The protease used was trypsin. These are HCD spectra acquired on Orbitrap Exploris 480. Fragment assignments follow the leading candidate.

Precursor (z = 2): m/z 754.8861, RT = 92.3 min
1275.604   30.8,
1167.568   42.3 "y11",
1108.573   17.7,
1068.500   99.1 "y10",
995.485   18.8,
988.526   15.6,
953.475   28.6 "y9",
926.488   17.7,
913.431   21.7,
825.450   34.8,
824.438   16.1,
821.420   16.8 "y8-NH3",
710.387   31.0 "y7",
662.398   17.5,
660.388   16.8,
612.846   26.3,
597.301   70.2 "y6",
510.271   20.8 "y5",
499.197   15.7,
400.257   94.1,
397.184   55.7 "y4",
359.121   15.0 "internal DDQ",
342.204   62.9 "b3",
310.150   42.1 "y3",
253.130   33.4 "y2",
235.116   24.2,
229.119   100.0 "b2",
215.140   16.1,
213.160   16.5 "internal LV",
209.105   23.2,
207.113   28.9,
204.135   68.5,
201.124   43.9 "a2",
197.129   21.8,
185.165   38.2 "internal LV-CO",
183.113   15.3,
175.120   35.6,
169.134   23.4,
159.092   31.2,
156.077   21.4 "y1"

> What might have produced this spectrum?
IDLVDDQISLSGPH, 0.99

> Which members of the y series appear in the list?
y1, y2, y3, y4, y5, y6, y7, y9, y10 and y11.